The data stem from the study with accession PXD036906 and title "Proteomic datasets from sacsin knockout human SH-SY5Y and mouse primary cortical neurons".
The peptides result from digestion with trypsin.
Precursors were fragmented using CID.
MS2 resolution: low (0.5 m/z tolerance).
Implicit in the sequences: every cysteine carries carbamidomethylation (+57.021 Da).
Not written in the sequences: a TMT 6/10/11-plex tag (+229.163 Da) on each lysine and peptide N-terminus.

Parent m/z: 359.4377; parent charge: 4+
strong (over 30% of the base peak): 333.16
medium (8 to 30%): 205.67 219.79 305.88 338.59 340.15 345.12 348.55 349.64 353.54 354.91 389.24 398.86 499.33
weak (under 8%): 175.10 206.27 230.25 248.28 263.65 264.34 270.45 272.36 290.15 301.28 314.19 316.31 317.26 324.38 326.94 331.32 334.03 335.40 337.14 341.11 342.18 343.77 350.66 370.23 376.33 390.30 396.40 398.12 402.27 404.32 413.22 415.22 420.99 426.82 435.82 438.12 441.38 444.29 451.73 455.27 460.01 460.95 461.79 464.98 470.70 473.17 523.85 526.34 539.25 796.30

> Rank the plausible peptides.
  AHGDEGLHVDR	high

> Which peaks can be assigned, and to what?
175.10 y1+, 290.15 y2+, 389.24 y3+, 526.34 y4+, 348.55 y6++, 413.22 y7++, 470.70 y8++, 499.33 y9++, 333.16 y9+++, 301.28 b1+, 219.79 b2++, 305.88 b4++, 370.23 b5++, 398.86 b6++, 455.27 b7++, 523.85 b8++, 349.64 b8+++, 340.15 y6-NH3++ or y6-H2O++, 354.91 parent-H2O++++, 390.30 y3+ 13C

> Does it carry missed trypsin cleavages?
No missed sites.

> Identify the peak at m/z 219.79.
The ion b2++ gives the peak at m/z 219.79; it corresponds to the first 2 residues (AH), charge 2+.

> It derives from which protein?
Cullin-7 (Cul7, Q8VE73), residues 1568 to 1578.

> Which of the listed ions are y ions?
y1, y2, y3, y4, y6, y7, y8 and y9.